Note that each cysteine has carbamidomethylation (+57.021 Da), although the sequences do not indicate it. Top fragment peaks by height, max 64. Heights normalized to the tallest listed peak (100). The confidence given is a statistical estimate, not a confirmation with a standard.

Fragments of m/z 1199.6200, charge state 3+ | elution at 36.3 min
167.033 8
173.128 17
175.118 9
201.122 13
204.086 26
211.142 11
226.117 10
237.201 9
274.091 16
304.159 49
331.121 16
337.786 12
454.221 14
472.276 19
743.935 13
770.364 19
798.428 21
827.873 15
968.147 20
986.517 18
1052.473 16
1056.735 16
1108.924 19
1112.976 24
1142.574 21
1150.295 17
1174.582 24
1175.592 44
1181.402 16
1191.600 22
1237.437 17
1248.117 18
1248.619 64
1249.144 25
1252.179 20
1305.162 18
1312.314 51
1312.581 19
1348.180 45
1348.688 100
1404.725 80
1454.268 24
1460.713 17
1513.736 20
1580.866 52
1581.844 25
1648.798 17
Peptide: SITNDSAVLSLFQSINGMHPQLLELLNQLDER as its M+1 isotope
Confidence in the match: very likely
Mods: none
Elemental formula: C156H255N43O52S
Explained intensity: 45%
Cleavages seen: 9 of 31
Source protein: Hepatocyte growth factor-regulated tyrosine kinase substrate (HGS, O14964)
Position in protein: 432-463
Taxon: Homo sapiens
Residues whose order the peaks leave open: S1-I2, T3-A7, S10-L11, Q13-H19, P20-D30
Explained peaks: 173.128 = a2 | 175.118 = y1 | 201.122 = b2 | 304.159 = y2 | 331.121 = internal TND | 770.364 = b8-H2O | 1174.582 = y20^2 | 1248.117 = y21^2 | 1248.619 = b12 | 1348.180 = y23^2 | 1348.688 = y23^2 13C | 1404.725 = y24^2 | 1454.268 = y25^2 | 1580.866 = y13

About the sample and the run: Source organism: Homo sapiens. Recorded for this sample: strain: HEK293T; material: virus-like particles. Proteins were digested with trypsin. Precursor fragmentation: HCD.